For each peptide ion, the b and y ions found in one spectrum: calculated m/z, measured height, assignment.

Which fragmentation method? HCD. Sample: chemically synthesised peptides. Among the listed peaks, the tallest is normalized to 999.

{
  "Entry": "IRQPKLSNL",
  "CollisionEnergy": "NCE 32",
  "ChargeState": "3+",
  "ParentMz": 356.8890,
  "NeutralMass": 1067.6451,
  "x": [398.251,623.399,368.745,270.192,469.283,132.102,495.304,312.203,412.261,199.629,736.483,336.208,248.156],
  "intensity": [999,809,586,477,463,391,242,239,224,68,53,46,20],
  "annotation": ["b3","b5","b6^2","b2","b8^2","y1","b4","b5^2","b7^2","b3^2","b6","y6^2","b4^2"]
}

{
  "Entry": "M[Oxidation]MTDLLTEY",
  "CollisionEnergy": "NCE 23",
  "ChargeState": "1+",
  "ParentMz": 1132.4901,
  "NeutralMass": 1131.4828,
  "x": [721.326,951.416,608.242,822.374,495.158,279.083,638.340,854.414,380.131,753.367,412.171,525.255,311.124,985.455],
  "intensity": [999,737,642,555,216,53,53,52,49,37,34,34,8,8],
  "annotation": ["b6","b8","b5","b7","b4","b2","y5","y7","b3","y6","y3","y4","y2","y8"]
}

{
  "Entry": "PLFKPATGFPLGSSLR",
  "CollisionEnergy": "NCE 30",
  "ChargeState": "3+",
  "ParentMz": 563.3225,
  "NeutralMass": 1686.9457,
  "x": [365.216,729.425,519.289,632.373,959.535,211.144,480.271,812.466,462.267,358.213,1202.653,486.307,739.412,601.830,175.119,406.737,528.797,438.751,933.515,795.954,665.878,375.235,755.445,876.494,654.397,378.226,288.203],
  "intensity": [999,857,800,418,303,283,185,130,72,68,61,61,57,50,49,45,44,44,42,37,36,36,21,18,14,13,8],
  "annotation": ["y7^2","y7","y5","y6","b9","b2","b9^2","b8","y4","b3","y12","b4","y14^2","y12^2","y1","b8^2","b10^2","y8^2","y9","y15^2","y13^2","y3","b7","y8","b6","b7^2","y2"]
}